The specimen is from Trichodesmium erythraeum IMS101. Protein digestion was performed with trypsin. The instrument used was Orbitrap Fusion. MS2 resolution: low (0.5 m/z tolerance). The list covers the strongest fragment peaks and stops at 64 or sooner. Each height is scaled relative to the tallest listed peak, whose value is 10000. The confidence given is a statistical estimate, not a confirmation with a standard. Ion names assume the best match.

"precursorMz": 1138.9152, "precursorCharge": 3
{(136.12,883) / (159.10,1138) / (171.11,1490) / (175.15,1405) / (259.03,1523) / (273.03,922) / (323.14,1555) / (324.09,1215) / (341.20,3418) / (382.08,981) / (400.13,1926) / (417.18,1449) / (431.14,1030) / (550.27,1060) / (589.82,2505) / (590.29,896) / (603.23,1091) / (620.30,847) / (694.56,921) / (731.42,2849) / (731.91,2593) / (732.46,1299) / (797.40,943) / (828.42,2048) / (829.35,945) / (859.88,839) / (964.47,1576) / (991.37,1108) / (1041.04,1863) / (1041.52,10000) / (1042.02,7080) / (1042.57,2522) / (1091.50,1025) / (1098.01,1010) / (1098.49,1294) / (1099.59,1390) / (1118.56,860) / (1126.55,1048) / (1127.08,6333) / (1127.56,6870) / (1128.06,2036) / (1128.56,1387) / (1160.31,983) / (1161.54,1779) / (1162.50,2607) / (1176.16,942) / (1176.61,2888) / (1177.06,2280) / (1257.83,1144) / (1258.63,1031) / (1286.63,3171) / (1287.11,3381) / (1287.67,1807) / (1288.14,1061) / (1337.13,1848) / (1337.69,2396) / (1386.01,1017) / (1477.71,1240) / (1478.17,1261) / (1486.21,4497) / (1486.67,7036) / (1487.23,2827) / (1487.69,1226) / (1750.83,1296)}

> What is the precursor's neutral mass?
3413.724 Da [(m/z − 1.00728) × 3].

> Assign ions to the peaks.
y1 +R at 175.15; y7 at 731.42; y8 +P at 828.42; y11^2 +PPR at 589.82; y18^2 at 964.47; y20^2 +PG at 1041.52; y20^3 at 694.56; y21^2 +N at 1098.49; y22^2 +G at 1127.08; y23^2 +V at 1176.61; y24^2 +Y at 1257.83; y25^2 +G at 1286.63; y26^2 +T at 1337.13; y29^2 +PSN at 1486.21; b3 +GSN at 259.03; b27^2 at 1386.01; a4 at 417.18; immonium Y at 136.12; immonium W at 159.10; y8 iso1 at 829.35

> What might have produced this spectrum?
GSNWPSNTGYVGNPGGFFNGLLPPRPSVIGVTR
Estimated confidence: 99%

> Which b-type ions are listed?
b3 and b27.